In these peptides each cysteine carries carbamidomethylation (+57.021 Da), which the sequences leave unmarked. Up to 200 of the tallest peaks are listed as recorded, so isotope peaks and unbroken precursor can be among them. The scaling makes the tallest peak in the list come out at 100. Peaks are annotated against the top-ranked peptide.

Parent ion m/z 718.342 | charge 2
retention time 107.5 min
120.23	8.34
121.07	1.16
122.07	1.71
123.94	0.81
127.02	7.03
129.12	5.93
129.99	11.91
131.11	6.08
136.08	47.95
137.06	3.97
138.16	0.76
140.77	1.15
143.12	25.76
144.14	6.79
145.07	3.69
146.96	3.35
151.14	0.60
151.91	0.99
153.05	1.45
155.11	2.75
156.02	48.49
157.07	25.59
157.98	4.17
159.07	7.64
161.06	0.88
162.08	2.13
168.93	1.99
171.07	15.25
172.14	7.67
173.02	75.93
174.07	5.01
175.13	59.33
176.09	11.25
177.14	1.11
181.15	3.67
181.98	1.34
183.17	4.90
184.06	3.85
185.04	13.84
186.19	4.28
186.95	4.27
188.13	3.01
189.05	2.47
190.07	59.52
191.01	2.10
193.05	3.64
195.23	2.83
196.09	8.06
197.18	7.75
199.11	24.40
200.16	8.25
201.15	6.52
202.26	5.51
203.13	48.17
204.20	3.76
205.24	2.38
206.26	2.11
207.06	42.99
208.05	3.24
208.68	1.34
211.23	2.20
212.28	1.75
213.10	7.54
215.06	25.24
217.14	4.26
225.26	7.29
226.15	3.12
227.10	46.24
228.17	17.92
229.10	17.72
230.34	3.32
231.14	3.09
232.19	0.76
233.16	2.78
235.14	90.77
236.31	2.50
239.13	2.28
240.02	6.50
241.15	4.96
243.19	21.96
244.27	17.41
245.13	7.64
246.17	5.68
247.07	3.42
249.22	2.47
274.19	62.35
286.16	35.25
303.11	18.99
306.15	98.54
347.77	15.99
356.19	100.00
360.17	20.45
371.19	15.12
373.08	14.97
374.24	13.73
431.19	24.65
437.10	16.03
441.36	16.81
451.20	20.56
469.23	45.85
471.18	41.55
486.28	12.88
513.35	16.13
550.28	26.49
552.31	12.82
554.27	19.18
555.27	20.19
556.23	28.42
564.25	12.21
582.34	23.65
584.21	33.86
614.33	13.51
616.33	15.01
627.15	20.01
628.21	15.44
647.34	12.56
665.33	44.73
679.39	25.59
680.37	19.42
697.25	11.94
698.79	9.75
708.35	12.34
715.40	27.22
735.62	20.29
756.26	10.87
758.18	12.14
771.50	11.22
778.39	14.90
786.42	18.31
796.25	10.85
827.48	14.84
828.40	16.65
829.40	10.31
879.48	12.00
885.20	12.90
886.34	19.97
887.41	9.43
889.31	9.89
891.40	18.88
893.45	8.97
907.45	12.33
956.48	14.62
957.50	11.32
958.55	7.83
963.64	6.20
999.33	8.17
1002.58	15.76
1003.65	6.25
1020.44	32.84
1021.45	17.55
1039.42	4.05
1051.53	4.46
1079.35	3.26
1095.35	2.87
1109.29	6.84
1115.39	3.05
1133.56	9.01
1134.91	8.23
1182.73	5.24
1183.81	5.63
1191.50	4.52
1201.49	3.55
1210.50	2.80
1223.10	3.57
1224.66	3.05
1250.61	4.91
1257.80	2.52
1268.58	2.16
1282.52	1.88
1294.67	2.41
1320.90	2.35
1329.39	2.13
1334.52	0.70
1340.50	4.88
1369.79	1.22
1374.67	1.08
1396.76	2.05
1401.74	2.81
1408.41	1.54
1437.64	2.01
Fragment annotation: 190.07 y2+, 303.11 y3+, 771.50 y7+, 886.34 y8+, 1201.49 y11+, 235.14 b2+, 306.15 b3+, 437.10 b4+, 550.28 b5+, 665.33 b6+, 891.40 b8+, 1020.44 b9+, 1133.56 b10+, 173.02 y2-NH3+, 286.16 y3-NH3+, 217.14 b2-H2O+, 647.34 b6-H2O+, 207.06 a2+, 887.41 y8+ iso1, 1021.45 b9+ iso1
Proposed peptides: {"YAAMLDPEELLNG": "99%"}
Chemical formula: C63H98N14O22S
Calculated monoisotopic mass: 1434.6701 Da
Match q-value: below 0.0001
Precursor neutral mass: 1434.669 Da

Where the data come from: Species sampled: Mycolicibacterium smegmatis. Sample details: material: whole cells; medium: Middlebrook 7H9; time: mid-exponential phase (OD600 0.8); genotype: wild type. The digest was prepared with trypsin. Analysis was carried out on Orbitrap Fusion. Fragment tolerance: 0.5 m/z.